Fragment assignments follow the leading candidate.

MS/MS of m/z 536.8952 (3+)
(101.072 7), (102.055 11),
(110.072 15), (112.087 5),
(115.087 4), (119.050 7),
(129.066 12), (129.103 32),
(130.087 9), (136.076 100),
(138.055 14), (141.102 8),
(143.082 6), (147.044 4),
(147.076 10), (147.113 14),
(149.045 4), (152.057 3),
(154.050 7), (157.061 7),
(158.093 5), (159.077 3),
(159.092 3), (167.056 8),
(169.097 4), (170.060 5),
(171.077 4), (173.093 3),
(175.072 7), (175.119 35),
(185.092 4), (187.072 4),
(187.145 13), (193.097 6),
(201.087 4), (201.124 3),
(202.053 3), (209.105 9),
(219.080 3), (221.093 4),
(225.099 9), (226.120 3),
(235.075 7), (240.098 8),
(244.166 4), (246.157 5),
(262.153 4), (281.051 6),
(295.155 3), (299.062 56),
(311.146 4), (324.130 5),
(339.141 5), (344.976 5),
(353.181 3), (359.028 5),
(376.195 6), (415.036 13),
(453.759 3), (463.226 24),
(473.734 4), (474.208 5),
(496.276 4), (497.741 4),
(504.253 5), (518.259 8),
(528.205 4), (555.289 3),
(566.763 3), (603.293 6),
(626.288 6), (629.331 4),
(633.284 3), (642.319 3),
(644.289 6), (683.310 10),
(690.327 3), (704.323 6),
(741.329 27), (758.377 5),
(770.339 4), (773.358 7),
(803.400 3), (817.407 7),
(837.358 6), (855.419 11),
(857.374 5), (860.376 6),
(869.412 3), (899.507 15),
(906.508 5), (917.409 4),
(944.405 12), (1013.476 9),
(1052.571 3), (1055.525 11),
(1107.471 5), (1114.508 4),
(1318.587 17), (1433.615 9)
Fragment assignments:
  175.119 y1
  262.153 y2
  376.195 y3
  463.226 y4
  626.288 y5
  683.310 y6
  770.339 y7
  857.374 y8
  944.405 y9
  1107.471 y10
  221.093 b2
  158.093 y1-17
  324.130 b6-18^2
  193.097 a2
  339.141 int GGSH
  110.072 H immonium
  112.087 R-17 immonium
  136.076 Y immonium
Peptide: YGGSHYSSSGYSNSR
Est. probability: 0.99
Next best: nothing close
Molecular formula: C67H93N21O26 | Theoretical neutral mass: 1607.6601 Da | Order not fixed by the main ion series: Y1-G2, G3-H5

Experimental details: The biological material was derived from Homo sapiens. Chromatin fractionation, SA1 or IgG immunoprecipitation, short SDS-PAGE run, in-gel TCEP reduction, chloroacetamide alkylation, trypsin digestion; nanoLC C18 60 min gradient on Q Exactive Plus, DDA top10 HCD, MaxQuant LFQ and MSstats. Experimental condition: strain: HCT116 RAD21-mAID-mClover OsTIR1; material: chromatin-bound protein immunoprecipitate. The peptides result from digestion with trypsin. Note that fragments of known charge are reported as if singly charged.